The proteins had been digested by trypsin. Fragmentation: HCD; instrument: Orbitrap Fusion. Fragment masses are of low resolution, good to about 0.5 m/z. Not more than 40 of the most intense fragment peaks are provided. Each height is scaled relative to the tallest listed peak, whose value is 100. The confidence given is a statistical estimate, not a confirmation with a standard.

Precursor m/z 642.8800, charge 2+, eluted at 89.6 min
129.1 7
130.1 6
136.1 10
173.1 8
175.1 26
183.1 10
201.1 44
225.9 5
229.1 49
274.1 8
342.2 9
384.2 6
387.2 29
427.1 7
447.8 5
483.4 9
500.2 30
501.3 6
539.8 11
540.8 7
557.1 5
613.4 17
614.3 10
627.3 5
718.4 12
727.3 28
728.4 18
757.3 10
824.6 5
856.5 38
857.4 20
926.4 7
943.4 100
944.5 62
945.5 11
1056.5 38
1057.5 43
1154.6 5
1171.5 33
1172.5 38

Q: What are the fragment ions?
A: 175.1 is y1, 201.1 is a2, 229.1 is b2, 274.1 is y2, 342.2 is b3, 387.2 is y3, 500.2 is y4, 501.3 is y4+i, 613.4 is y5, 727.3 is y6, 757.3 is a7, 856.5 is y7, 857.4 is y7+i, 926.4 is y8-17, 943.4 is y8, 944.5 is y8+i, 1056.5 is y9, 1154.6 is y10-17, 1171.5 is y10

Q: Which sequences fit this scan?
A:
1. IDLSENLILVR [0.99]

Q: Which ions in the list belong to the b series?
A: b2 and b3.